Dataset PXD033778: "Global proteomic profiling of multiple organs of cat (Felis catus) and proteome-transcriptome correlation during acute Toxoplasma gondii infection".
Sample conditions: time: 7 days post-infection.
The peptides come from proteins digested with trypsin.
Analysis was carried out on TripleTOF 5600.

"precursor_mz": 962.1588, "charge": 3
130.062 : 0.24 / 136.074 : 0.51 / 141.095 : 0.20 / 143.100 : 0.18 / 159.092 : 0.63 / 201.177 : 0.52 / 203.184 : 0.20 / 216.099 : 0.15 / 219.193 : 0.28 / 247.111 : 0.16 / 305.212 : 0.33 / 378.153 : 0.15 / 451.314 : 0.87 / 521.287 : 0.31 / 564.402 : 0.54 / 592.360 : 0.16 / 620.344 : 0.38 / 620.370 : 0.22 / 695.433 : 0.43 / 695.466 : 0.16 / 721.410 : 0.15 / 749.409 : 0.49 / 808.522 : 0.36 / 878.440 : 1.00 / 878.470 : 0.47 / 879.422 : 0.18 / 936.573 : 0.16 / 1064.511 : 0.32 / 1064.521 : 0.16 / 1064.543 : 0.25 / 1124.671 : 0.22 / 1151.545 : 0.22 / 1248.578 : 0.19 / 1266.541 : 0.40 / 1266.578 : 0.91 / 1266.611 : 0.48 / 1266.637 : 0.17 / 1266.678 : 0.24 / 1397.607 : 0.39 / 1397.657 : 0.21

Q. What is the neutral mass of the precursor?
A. 2883.455 Da, found by subtracting 1.00728 from the m/z and multiplying the difference by 3.

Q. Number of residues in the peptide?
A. Residues: 19.

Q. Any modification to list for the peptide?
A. Yes, list an iTRAQ 8-plex tag on the N-terminus and an iTRAQ 8-plex tag on K19.

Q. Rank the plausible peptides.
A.
- (itraq8)-SEVEEWSDMYTVTSQLMLK(itraq8), very high

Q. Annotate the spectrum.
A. 136.074 immonium Y, 159.092 immonium W, 216.099 internal-SQ, 305.212 cleaved tag, 451.314 y1, 521.287 b2, 564.402 y2, 592.360 a3, 620.344 b3, 695.433 y3, 749.409 b4, 808.522 y4, 878.440 b5, 936.573 y5, 1064.521 b6, 1124.671 y7, 1151.545 b7, 1248.578 b8-H2O, 1266.578 b8, 1397.607 b9

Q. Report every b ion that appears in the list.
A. b2, b3, b4, b5, b6, b7, b8 and b9.

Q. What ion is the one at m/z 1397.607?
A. m/z 1397.607 = b9; the first 9 residues (SEVEEWSDM), charge 1+.

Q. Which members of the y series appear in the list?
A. y1, y2, y3, y4, y5 and y7.

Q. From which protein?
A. Cell adhesion molecule 1 (CADM1, A0ABI7Y755), residues 194 to 212.